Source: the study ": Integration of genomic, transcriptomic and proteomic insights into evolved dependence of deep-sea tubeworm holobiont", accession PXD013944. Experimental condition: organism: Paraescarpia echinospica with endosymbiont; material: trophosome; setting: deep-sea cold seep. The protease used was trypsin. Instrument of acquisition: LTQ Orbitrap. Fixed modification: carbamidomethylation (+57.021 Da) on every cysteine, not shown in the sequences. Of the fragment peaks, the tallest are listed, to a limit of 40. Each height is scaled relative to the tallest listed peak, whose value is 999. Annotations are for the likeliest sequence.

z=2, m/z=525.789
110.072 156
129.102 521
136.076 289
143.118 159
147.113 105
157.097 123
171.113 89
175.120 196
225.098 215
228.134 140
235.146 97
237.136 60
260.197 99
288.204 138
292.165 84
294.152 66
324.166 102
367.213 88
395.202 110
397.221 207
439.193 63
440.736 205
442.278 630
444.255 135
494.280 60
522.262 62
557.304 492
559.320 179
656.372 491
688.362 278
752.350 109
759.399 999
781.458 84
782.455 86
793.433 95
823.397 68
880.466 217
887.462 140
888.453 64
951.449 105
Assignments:
110.072 → immonium H
143.118 → a_2
171.113 → b_2
175.120 → y_1
225.098 → int(SH)
237.136 → int(HV)
288.204 → y_2
324.166 → int(VSH)
367.213 → a_4
395.202 → b_4
397.221 → y_7++
439.193 → int(SHVN[Deamidated])
440.736 → y_8++
442.278 → y_4
494.280 → b_5
557.304 → y_5
656.372 → y_6
793.433 → y_7
880.466 → y_8
Interpretation: AVSHVN[Deamidated]GPLR (very strong, 99%)
Theoretical neutral mass: 1049.5618 Da; Residues the ladder does not order: A1-V2, G7-P8